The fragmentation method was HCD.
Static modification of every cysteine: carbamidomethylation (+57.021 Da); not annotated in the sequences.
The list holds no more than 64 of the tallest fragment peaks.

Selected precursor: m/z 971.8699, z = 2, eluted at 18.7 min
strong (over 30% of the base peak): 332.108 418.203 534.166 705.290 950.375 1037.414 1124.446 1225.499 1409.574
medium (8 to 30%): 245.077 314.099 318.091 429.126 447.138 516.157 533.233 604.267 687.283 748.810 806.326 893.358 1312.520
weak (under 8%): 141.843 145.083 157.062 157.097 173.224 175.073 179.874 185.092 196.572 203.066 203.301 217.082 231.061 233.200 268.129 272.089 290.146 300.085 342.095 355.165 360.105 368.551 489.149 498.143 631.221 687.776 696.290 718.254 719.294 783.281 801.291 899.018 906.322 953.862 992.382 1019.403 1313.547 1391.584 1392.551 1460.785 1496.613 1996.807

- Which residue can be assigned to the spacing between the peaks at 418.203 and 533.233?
  Observed 115.030, residue mass 115.027, matched to aspartate (D).

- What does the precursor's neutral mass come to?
  That works out to 1941.725 Da: (m/z − 1.00728) × 2.

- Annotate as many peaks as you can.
  internal SP-CO at 157.097, a2 at 175.073, internal SP at 185.092, b2 at 203.066, internal ES at 217.082, internal DD at 231.061, internal DE at 245.077, y2 at 290.146, b3-H2O at 300.085, internal DES-H2O at 314.099, b3 at 318.091, internal DES at 332.108, internal DDE-H2O at 342.095, internal DDE at 360.105, y3 at 418.203, b4-H2O at 429.126, b4 at 447.138, b5-H2O at 516.157, y4 at 533.233, b5 at 534.166, y5 at 604.267, b6 at 631.221, y14-H2O 2+ at 696.290, y14 2+ at 705.290, b7 at 718.254, y6 at 719.294, y15 2+ at 748.810, b8-H2O at 801.291, y7 at 806.326, y8 at 893.358, b9 at 906.322, y9 at 950.375, y10-H2O at 1019.403, y10 at 1037.414, y11 at 1124.446, y12 at 1225.499, y13 at 1312.520, y14-H2O at 1391.584, y14-NH3 at 1392.551, y14 at 1409.574, y15 at 1496.613

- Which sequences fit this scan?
  SDDESPSTSSGSSDADQRD [99%]

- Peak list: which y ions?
  y2, y3, y4, y5, y6, y7, y8, y9, y10, y11, y12, y13, y14 and y15.

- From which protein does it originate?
  Ubiquitin-conjugating enzyme E2 E3 (UBE2E3, Q969T4), residues 8 to 26.